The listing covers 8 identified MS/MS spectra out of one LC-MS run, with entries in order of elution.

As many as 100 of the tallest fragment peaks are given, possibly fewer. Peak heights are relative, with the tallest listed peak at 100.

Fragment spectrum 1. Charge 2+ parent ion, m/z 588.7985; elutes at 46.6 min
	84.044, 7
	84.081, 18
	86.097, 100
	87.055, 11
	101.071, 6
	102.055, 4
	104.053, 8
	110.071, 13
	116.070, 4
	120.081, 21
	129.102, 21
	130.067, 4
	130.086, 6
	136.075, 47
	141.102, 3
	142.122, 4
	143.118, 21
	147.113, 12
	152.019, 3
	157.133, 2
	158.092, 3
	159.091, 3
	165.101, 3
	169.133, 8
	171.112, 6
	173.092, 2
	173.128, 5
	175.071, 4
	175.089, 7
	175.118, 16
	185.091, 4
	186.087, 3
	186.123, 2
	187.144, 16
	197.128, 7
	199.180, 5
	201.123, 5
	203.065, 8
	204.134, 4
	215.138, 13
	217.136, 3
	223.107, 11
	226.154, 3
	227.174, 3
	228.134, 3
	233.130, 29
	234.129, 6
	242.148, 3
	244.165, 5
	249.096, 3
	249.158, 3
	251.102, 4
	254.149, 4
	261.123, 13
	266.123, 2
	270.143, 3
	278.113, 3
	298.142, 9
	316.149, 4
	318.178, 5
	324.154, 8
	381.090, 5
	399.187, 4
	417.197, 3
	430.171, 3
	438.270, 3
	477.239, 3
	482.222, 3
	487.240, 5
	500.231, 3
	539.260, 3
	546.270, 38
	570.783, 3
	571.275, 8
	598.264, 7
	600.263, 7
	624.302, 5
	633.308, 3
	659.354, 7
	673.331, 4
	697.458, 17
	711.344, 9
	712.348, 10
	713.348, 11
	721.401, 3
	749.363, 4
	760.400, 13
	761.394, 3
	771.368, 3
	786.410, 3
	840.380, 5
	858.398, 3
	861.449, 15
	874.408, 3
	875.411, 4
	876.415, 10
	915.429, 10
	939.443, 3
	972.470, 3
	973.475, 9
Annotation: 86.097 immonium L/I | 546.270 y6+ | 129.102 y1-H2O+ | 84.081 immonium K-NH3 | 861.449 y9+ | 760.400 y8+ | 147.113 y1+ | 298.142 b3-H2O+ | 203.065 b2+ | 104.053 immonium M | 659.354 y7+ | 130.086 y1-NH3+ | 318.178 y4+ | 399.187 b4-H2O+ | 316.149 b3+ | 175.071 a2+ | 204.134 y2+ | 417.197 b4+ | 500.231 b5-H2O+ | 186.123 y2-H2O+
Match: N[Deamidated]SLTTLPMGGGK
Posterior probability: 0.99

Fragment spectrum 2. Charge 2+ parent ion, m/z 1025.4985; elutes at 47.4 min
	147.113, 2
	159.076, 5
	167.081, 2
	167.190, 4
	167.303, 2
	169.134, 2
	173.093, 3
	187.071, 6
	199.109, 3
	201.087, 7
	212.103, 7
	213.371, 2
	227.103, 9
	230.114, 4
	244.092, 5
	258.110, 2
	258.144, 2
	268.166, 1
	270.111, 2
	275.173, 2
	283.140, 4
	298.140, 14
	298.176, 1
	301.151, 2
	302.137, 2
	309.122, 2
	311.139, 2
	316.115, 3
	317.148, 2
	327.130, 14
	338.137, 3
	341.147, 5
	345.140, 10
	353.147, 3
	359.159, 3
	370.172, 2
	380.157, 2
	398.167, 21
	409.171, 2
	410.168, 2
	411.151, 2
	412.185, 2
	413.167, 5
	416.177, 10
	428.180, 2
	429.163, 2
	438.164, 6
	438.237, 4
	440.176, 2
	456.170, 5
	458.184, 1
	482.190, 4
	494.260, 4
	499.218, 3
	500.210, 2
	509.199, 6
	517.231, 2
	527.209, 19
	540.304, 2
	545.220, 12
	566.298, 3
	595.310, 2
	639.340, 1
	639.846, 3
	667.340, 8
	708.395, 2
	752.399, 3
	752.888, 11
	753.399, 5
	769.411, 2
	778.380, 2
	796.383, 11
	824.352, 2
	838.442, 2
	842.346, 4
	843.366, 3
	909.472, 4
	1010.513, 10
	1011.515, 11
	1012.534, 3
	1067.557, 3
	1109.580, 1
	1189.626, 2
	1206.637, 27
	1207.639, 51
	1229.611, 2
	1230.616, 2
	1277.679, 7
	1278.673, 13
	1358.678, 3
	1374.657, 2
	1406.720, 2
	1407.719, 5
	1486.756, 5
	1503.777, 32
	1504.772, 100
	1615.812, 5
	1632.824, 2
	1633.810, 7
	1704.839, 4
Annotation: 1504.772 y13+ isotope | 1207.639 y10+ isotope | 1503.777 y13+ | 1206.637 y10+ | 398.167 b5-H2O+ | 527.209 b6-H2O+ | 327.130 b4-H2O+ | 298.140 int. AEP | 1278.673 y11+ isotope | 545.220 b6+ | 1011.515 y8+ isotope | 796.383 y6+ | 1010.513 y8+ | 416.177 b5+ | 345.140 b4+ | 667.340 y5+ | 1277.679 y11+ | 212.103 int. AGT-H2O | 187.071 b2+ | 1486.756 y13-NH3+ | 244.092 b3+ | 341.147 int. ETQ-H2O | 1407.719 y12+ isotope | 159.076 a2+ | 1615.812 y14-NH3+ | 909.472 y7+ | 230.114 int. AGT | 842.346 b9+ | 438.237 y3+ | 494.260 int. PEAPV | 359.159 int. ETQ | 752.399 y13++ | 639.846 y11++ isotope | 566.298 y4+ | 824.352 b9-H2O+ | 302.137 int. TAE | 301.151 int. AGTA | 1189.626 y10-NH3+ | 595.310 y10-NH3++ | 275.173 y2+ | 317.148 a4+ | 1632.824 y14+ | 540.304 int. PVTIE | 147.113 y1+ | 778.380 y6-H2O+ | 1406.720 y12+ | 258.144 y2-NH3+ | 1109.580 y9+ | 639.340 y11++ | 268.166 int. APV | 298.176 int. PVT
Match: DAGTAEPEAPVTIETQYQK as its M+2 isotope
Posterior probability: 0.99

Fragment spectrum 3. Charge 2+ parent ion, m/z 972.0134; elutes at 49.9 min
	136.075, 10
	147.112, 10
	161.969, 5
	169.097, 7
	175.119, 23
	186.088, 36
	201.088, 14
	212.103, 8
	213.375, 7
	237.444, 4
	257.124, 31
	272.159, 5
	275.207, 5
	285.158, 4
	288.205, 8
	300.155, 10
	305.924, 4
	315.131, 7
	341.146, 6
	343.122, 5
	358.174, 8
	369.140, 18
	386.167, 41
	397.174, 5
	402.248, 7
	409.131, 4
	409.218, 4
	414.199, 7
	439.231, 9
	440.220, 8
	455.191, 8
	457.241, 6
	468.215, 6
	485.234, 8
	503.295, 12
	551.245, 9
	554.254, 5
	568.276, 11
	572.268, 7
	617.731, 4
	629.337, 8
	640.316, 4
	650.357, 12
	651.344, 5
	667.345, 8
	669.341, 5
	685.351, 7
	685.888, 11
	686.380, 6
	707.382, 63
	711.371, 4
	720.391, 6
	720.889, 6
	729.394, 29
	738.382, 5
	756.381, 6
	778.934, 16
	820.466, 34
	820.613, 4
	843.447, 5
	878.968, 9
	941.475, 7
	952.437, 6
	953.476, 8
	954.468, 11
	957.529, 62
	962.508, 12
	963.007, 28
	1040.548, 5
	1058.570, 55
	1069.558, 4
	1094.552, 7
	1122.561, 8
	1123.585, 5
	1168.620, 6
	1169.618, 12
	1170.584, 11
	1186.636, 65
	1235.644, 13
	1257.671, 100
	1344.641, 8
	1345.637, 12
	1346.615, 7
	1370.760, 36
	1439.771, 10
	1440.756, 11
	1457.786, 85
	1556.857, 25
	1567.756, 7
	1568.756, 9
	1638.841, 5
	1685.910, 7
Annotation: 1257.671 y11+ | 1457.786 y13+ | 1186.636 y10+ | 707.382 y6+ | 957.529 y8+ | 1058.570 y9+ | 386.167 b4+ | 1370.760 y12+ | 186.088 b2+ | 820.466 y7+ | 257.124 b3+ | 729.394 y13++ | 963.007 prec-NH3++ | 1556.857 y14+ | 175.119 y1+ | 369.140 b4-NH3+ | 778.934 y14++ | 201.088 int. AE | 1235.644 b12+ | 650.357 y5+ | 503.295 y4+ | 962.508 prec-H2O++ | 1169.618 y10-NH3+ | 1440.756 y13-NH3+ | 685.888 y12++ | 300.155 int. AEV | 1439.771 y13-H2O+ | 878.968 y16++ | 1122.561 b11+ | 485.234 b5+ | 358.174 a4+ | 667.345 b7-H2O+ | 629.337 y11++ | 288.205 y2+ | 572.268 b6+ | 402.248 y3+ | 1685.910 y15+ | 315.131 int. NAE | 685.351 b7+ | 414.199 int. NAEV | 1094.552 a11+ | 468.215 b5-NH3+ | 720.889 y13-NH3++ | 756.381 b8+ | 1168.620 y10-H2O+ | 457.241 a5+ | 720.391 y13-H2O++ | 554.254 b6-H2O+ | 843.447 y15++ | 1040.548 y9-H2O+ | 272.159 int. SLA | 738.382 b8-H2O+ | 711.371 b14-H2O++ | 409.218 int. THLG
Match: ANAEVSLAQTHLGFTNIR as its M+1 isotope
Posterior probability: 0.99

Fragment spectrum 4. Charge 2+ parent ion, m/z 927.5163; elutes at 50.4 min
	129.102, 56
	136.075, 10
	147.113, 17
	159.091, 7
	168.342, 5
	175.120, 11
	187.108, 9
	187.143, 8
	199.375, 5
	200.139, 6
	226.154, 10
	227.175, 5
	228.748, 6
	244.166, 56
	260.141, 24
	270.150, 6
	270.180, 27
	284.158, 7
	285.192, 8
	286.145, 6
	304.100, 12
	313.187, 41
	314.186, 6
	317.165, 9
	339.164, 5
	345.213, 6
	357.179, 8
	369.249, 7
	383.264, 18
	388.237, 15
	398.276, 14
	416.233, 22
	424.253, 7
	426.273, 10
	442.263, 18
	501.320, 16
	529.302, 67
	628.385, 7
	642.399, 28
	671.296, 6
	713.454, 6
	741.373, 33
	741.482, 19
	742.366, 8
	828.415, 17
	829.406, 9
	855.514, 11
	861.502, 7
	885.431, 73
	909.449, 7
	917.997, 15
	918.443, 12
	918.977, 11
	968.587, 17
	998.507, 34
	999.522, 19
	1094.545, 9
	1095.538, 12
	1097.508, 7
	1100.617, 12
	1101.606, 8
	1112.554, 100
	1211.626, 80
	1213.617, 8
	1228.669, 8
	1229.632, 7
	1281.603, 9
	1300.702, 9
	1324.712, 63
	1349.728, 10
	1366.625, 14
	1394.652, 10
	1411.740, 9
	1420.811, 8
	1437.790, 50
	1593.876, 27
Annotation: 1112.554 y11+ | 1211.626 y12+ | 885.431 y9+ | 529.302 y5+ | 1324.712 b13+ | 129.102 y1-H2O+ | 244.166 y2+ | 1437.790 y14+ | 998.507 y10+ | 741.373 y7+ | 642.399 b6+ | 270.180 int. GVL | 1593.876 y16+ | 260.141 b2+ | 416.233 b4+ | 741.482 b7+ | 442.263 y4+ | 383.264 int. GVLL | 147.113 y1+ | 828.415 y8+ | 968.587 b9+ | 917.997 prec-H2O++ | 388.237 a4+ | 398.276 int. KGVL | 1095.538 y11-NH3+ | 855.514 b8+ | 226.154 y2-H2O+ | 1094.545 y11-H2O+ | 317.165 b3+ | 1411.740 b14+ | 285.192 int. KGV | 861.502 y17++ | 424.253 y4-H2O+ | 345.213 y3+ | 227.175 int. LL
Match: MKGVLLVNLGSPDSPTPK as its M+1 isotope
Posterior probability: 0.99

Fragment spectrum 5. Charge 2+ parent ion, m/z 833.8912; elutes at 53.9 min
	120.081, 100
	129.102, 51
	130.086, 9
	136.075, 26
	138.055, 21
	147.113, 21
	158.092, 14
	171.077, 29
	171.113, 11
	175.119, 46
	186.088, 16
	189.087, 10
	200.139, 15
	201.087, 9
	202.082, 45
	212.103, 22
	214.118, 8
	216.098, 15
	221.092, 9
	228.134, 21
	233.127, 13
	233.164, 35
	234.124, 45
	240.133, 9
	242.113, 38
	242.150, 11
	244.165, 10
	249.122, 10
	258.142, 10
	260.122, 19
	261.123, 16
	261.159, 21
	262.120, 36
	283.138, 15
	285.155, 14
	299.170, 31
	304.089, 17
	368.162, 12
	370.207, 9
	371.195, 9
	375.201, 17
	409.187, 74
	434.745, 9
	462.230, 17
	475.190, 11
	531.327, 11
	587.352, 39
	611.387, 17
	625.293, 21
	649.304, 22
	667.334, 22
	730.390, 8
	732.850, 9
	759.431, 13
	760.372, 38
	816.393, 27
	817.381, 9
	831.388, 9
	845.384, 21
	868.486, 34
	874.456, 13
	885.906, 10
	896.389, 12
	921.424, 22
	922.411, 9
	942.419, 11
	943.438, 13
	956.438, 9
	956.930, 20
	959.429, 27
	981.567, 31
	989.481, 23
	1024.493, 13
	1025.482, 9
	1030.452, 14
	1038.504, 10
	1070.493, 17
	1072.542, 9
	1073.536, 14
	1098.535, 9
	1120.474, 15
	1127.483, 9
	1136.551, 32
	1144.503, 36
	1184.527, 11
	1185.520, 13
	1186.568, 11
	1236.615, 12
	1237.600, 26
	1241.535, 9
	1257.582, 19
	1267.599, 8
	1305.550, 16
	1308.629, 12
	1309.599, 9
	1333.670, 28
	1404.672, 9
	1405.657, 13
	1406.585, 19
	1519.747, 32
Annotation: 120.081 immonium F | 409.187 b3+ | 129.102 y1-H2O+ | 234.124 a2+ | 202.082 int. SGG | 262.120 b2+ | 1144.503 y11+ | 299.170 int. INA | 959.429 y9+ | 136.075 immonium Y | 147.113 y1+ | 625.293 y6+ | 261.159 y2+ | 845.384 y8+ | 1257.582 y12+ | 462.230 y5+ | 375.201 y4+ | 1030.452 y10+ | 1404.672 y13+ | 1127.483 y11-NH3+ | 130.086 y1-NH3+
Match: NFFINANGYYSGGNK as its M+1 isotope
Posterior probability: 0.99

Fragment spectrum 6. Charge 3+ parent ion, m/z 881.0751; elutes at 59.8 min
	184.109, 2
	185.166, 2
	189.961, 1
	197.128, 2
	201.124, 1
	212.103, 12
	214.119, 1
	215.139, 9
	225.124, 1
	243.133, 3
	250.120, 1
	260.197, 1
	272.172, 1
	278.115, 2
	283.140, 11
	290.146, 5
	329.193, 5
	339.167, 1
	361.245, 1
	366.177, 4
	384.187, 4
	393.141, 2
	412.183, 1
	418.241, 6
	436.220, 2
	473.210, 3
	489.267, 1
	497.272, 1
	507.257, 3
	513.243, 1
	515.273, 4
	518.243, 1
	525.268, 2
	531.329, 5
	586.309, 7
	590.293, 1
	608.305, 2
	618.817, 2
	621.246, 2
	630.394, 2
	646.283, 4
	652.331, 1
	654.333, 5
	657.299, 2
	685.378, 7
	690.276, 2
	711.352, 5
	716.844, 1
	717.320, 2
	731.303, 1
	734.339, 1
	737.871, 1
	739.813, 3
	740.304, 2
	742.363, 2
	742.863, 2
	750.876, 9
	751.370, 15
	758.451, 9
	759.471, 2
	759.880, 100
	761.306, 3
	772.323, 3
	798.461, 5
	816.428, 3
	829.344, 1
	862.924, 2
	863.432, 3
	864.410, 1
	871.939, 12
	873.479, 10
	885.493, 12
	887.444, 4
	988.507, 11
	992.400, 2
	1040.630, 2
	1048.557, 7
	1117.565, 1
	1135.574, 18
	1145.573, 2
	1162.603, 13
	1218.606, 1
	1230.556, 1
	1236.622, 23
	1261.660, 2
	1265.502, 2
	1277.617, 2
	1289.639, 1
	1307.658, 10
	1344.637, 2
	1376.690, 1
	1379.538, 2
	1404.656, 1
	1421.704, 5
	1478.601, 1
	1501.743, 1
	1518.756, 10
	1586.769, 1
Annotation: 1162.603 y10+ | 885.493 y8+ | 586.309 y5+ | 685.378 y6+ | 1048.557 y9+ | 329.193 y3+ | 798.461 y7+ | 515.273 y4+ | 772.323 b7+ | 739.813 b14++ | 473.210 b4+ | 1145.573 y10-NH3+ | 1379.538 b13+ | 1265.502 b12+ | 992.400 b9+ | 1261.660 y11+ | 657.299 b6+ | 690.276 b13++ | 272.172 y2+ | 731.303 b14-NH3++ | 1478.601 b14+ | 829.344 b8+
Match: SDNRPSN[Deamidated]GYGSENVNYSLVAWGPR as its M+1 isotope
Posterior probability: 0.90

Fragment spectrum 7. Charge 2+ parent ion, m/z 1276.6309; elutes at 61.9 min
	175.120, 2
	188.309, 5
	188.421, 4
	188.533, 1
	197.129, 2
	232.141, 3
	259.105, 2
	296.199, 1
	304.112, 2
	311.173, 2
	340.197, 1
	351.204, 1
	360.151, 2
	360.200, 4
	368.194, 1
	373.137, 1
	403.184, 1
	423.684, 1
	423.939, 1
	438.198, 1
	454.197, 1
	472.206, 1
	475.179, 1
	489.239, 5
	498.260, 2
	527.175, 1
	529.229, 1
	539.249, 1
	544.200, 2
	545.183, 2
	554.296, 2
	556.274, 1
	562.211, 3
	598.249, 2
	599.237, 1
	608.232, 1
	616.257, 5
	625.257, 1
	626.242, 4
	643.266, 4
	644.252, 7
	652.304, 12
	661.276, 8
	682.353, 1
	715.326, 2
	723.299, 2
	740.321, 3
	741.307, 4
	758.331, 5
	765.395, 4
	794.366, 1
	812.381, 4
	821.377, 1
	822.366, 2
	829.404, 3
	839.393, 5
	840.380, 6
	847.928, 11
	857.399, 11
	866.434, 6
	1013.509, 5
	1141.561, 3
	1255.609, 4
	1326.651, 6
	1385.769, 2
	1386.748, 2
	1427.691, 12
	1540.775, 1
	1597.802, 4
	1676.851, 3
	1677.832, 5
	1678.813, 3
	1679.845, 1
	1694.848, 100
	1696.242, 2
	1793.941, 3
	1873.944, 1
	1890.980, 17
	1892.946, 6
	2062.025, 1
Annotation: 1694.848 y15+ | 1890.980 y17+ | 652.304 y5+ | 1427.691 y12+ | 857.399 b9+ | 847.928 y15++ | 661.276 b7+ | 644.252 b7-NH3+ | 1326.651 y11+ | 866.434 y7+ | 840.380 b9-NH3+ | 1677.832 y15-NH3+ | 758.331 b8+ | 839.393 b9-H2O+ | 1013.509 y8+ | 489.239 y4+ | 360.200 y3+ | 1597.802 y14+ | 1255.609 y10+ | 741.307 b8-NH3+ | 643.266 b7-H2O+ | 765.395 y6+ | 232.141 y2+ | 1793.941 y16+ | 829.404 a9+ | 1676.851 y15-H2O+ | 1141.561 y9+ | 740.321 b8-H2O+ | 197.129 int. PV | 304.112 int. SDT | 311.173 int. NPV | 175.120 y1+ | 360.151 int. TSGN | 259.105 int. SGN | 554.296 int. PGLTAN | 1540.775 y13+ | 529.229 b6-H2O+ | 403.184 b4+ | 2062.025 y19+ | 472.206 b5-H2O+ | 368.194 int. GNPV | 351.204 int. PVPG | 1873.944 y17-NH3+
Match: VSDTSGNPVPGLTANQFTIYEQGR as its M+1 isotope
Posterior probability: 0.99

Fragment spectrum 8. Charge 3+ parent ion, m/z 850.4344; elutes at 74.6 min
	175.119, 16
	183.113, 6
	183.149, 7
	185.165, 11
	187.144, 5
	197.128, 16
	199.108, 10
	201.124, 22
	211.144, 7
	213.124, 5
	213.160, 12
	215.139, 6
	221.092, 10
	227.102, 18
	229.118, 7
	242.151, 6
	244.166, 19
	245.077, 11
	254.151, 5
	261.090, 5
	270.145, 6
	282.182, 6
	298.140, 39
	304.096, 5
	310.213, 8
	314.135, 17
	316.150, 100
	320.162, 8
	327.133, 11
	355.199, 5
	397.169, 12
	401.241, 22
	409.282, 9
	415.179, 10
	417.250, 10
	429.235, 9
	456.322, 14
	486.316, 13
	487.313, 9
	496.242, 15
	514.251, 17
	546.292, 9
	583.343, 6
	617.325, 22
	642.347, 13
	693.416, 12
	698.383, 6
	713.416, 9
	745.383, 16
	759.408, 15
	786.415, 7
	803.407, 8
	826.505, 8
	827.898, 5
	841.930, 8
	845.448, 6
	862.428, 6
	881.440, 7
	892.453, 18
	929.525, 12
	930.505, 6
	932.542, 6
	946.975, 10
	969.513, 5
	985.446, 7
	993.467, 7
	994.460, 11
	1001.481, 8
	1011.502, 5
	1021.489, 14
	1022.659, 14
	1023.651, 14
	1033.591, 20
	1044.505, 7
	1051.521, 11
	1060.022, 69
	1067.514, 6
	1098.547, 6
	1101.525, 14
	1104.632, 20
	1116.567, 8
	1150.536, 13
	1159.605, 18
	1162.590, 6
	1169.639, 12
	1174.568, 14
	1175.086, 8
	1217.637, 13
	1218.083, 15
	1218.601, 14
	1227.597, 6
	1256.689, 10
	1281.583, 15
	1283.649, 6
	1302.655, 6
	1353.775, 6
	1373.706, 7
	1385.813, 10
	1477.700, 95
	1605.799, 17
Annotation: 316.150 b3+ | 1477.700 y12+ | 1060.022 y18++ | 298.140 b3-H2O+ | 617.325 y5+ | 201.124 b2+ | 401.241 a4+ | 227.102 int. PE | 892.453 y7+ | 1605.799 y13+ | 314.135 int. PES | 514.251 int. PESTV | 175.119 y1+ | 745.383 y6+ | 197.128 int. PV | 1281.583 y10+ | 1021.489 y8+ | 1150.536 y9+ | 642.347 int. PESTVK | 1051.521 y18-NH3++ | 946.975 y16++ | 199.108 int. PE-CO | 417.250 y3+ | 546.292 y4+ | 429.235 b4+ | 803.407 y13++ | 1116.567 y19++ | 229.118 int. DL | 211.144 int. LP | 183.149 int. LP-CO | 183.113 b2-H2O+ | 261.090 int. ME | 1011.502 y17++
Match: ISDLPESTVKPVMEEFQAELER as its M+2 isotope
Posterior probability: 0.99

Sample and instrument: The sample under study is from Maribacter sp. MAR_2009_72. Digestion protease: trypsin. Measured on Q Exactive HF (HCD).